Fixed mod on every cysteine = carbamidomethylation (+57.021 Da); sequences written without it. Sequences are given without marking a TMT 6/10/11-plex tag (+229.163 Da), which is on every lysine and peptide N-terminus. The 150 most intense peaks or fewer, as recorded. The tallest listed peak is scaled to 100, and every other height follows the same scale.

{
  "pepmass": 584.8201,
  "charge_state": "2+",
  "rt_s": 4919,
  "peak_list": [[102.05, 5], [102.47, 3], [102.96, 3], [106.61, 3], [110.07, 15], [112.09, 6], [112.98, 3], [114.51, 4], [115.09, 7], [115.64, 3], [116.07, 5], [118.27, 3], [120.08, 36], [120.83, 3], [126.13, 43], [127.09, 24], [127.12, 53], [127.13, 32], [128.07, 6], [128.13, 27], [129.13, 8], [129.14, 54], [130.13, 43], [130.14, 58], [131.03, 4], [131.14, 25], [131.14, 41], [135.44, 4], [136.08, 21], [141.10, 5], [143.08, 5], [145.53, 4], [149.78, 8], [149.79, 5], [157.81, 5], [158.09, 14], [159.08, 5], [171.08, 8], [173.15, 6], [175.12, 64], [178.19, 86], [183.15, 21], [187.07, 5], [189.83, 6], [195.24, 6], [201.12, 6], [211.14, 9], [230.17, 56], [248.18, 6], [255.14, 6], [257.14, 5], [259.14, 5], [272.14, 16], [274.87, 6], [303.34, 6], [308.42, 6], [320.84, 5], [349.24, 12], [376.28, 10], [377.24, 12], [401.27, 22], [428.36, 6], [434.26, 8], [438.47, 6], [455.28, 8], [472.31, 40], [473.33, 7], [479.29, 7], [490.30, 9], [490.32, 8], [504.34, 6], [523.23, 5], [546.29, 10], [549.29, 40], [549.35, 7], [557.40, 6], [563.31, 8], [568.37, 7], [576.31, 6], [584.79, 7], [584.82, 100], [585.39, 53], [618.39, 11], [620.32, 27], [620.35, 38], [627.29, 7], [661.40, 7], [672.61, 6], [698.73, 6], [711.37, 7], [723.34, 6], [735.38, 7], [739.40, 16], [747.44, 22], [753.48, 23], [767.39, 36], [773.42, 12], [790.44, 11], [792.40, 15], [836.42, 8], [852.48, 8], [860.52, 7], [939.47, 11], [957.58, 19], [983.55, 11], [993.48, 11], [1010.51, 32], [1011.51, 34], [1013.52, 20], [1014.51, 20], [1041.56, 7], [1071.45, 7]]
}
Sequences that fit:
  FGN(+0.98)AFLNR: high
PTMs: deamidation on N3
Molecular formula: C51[13C]4H82N13[15N]O14
Precursor error: +1.5 ppm
Order not fixed by the main ion series: L6-N7
Assignments: 175.12 -> y1 +R, 620.35 -> y5, 735.38 -> y6 +N(+0.98), 792.40 -> y7 +G, 377.24 -> b1 +F, 434.26 -> b2 +G, 549.29 -> b3 +N(+0.98), 620.32 -> b4 +A, 767.39 -> b5 +F, 158.09 -> y1-NH3, 272.14 -> y2-NH3, 349.24 -> a1, 739.40 -> a5, 576.31 -> precursor-NH3++, 584.82 -> precursor++, 112.09 -> immonium R-NH3, 120.08 -> immonium F, 230.17 -> whole tag, 126.13 -> reporter ion, 127.12 -> reporter ion, 127.13 -> reporter ion, 128.13 -> reporter ion, 129.13 -> reporter ion, 129.14 -> reporter ion, 130.13 -> reporter ion, 130.14 -> reporter ion, 131.14 -> reporter ion, 131.14 -> reporter ion

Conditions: Sampled organism(s): Homo sapiens. Proteins were digested with trypsin. Spectra were recorded on Q Exactive using HCD fragmentation.